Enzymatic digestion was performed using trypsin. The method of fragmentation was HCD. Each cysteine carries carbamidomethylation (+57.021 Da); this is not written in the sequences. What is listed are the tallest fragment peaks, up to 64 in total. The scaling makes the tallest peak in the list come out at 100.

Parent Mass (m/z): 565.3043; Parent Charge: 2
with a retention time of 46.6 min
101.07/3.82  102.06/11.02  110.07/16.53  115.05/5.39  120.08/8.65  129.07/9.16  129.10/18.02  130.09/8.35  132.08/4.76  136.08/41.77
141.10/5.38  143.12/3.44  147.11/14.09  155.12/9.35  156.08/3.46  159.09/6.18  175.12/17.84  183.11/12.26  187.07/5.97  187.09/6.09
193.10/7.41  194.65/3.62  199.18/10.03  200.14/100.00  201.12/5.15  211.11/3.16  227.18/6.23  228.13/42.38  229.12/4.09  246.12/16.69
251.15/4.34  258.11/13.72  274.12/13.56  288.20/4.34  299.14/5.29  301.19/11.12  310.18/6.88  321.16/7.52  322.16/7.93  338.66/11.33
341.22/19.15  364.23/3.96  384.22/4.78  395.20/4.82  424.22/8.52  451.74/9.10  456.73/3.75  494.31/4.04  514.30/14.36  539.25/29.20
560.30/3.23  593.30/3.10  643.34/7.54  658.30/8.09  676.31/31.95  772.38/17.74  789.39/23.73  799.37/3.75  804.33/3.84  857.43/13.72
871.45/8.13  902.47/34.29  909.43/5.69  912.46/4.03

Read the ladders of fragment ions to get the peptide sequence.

Precursor record: m/z 565.3043 | charge 2+ | neutral mass 1128.594 Da.

The y ions, taken from the C-terminus, build up from water plus a proton (19.018):
y1 147.11: +128.09 = K
y2 310.18: +163.07 = Y
y3 424.22: +114.04 = N
y4 539.25: +115.03 = a gap consistent with D
y5 676.31: +137.06 = H
y6 789.39: +113.08 = L/I
y7 902.47: +113.08 = L/I
Step from the final y ion to the whole peptide (MH+): 227.13 = perhaps A + R, or L/I + N, or Q + V (order unknown)

b series | from N-terminus | start H+ (1.007):
b2 228.13: +227.12 = perhaps A + R, or L/I + N, or Q + V (order unknown)
b3 341.22: +113.09 = L/I

Result: (227.12 Da)LLH(115.03 Da)NYK, incomplete where a mass is shown. Any L could be I.

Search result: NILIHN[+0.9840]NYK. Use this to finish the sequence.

NI accounts for the 227.12 gap (calc. 227.127).
N[+0.9840] accounts for the 115.03 gap (calc. 115.027).
Whole peptide: calculated 1128.593 Da, measured 1128.594.

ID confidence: 0.98
What each peak is: 110.07 -> H immonium | 129.10 -> y1-H2O+ | 130.09 -> y1-NH3+ | 136.08 -> Y immonium | 147.11 -> y1+ | 199.18 -> internal IL-CO | 200.14 -> a2+ | 211.11 -> b2-NH3+ | 227.18 -> internal IL | 228.13 -> b2+ | 251.15 -> internal IH | 310.18 -> y2+ | 338.66 -> y5++ | 341.22 -> b3+ | 364.23 -> internal LIH | 395.20 -> y6++ | 424.22 -> y3+ | 451.74 -> y7++ | 539.25 -> y4+ | 676.31 -> y5+ | 789.39 -> y6+ | 902.47 -> y7+